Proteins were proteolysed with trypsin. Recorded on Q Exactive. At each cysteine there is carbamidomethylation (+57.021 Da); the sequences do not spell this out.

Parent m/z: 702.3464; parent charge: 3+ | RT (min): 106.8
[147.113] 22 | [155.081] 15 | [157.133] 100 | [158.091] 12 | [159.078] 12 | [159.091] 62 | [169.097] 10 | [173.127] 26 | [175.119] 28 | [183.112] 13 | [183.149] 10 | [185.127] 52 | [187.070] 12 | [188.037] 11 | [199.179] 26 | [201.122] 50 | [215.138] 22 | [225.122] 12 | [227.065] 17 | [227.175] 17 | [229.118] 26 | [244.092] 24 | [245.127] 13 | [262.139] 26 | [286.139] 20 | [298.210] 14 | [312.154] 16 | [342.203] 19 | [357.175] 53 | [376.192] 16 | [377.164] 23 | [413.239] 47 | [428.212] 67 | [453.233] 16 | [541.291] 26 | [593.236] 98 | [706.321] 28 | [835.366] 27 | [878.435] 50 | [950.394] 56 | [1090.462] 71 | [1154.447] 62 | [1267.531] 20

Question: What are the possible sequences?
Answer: ALQDIIAILGM(+15.99)DELSEDDK
Estimated confidence: very high, 99%

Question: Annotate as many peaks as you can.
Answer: 147.113 (y(1)), 157.133 (a(2)), 173.127 (internal LS-CO), 183.112 (internal LS-H2O), 185.127 (b(2)), 199.179 (internal II-CO), 201.122 (internal LS), 227.175 (internal II), 229.118 (internal DI), 244.092 (internal QD), 262.139 (y(2)), 298.210 (internal IIA), 342.203 (internal DII), 357.175 (internal LQD), 377.164 (y(3)), 413.239 (internal DIIA), 428.212 (b(4)), 541.291 (b(5)), 593.236 (y(5)), 706.321 (y(6)), 835.366 (y(7)), 950.394 (y(8)), 1154.447 (y(10)), 1267.531 (y(11))